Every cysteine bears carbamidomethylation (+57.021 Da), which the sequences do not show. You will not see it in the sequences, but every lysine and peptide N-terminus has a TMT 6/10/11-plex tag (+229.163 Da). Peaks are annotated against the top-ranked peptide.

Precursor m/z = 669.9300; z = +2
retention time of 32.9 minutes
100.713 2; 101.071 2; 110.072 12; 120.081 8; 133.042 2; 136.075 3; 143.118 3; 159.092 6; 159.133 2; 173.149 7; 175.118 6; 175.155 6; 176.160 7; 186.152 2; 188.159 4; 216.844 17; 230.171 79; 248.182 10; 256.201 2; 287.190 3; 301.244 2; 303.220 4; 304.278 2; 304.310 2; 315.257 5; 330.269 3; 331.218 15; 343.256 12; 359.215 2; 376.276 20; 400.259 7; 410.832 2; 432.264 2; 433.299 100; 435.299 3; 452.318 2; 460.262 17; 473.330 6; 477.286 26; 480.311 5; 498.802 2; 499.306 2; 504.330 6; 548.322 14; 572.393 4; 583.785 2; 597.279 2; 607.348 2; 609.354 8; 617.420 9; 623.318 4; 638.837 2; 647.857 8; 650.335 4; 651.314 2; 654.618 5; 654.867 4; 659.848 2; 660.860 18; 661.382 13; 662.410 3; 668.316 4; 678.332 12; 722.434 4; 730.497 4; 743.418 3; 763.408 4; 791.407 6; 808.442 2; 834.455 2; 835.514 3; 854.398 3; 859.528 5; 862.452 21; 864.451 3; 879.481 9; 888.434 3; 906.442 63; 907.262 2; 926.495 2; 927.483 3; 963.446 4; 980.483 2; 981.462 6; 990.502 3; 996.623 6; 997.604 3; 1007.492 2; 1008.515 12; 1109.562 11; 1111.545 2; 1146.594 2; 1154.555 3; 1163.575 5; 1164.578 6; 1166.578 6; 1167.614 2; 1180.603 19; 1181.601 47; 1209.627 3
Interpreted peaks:
- y1, 376.276
- y2, 504.330
- y3, 617.420
- y4, 730.497
- y5, 859.528
- y6, 996.623
- y6^2, 498.802
- b1, 343.256
- b2, 480.311
- b3, 609.354
- b4, 722.434
- b5, 835.514
- a1, 315.257
- a2, 452.318
- immonium Q, 101.071
- immonium H, 110.072
- whole tag, 230.171
- y6^2+i, 499.306
Match: LHEILQK
How sure: 0.90
Elemental formula: C56[13C]8H109N13[15N]2O15; Monoisotopic mass: 1337.8437 Da; Error: +1.3 ppm; Bonds covered: 6 of 6; Observed mass: 1337.845 Da
Apparently also in the isolation window: YETPEGTFWANNHGR (3+, m/z 669.99): y1 175.118, y5 597.279, b3 623.318, y6 668.316, y7 854.398, b8 1154.555

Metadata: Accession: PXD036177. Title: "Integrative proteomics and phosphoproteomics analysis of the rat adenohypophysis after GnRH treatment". In terms of species, the sample is from Rattus norvegicus. Conditions of this sample: material: adenohypophysis; multiplexed conditions: negative control and GnRH (gonadorelin) treated. Proteins were proteolysed with trypsin. Which instrument and fragmentation? Q Exactive HF and HCD.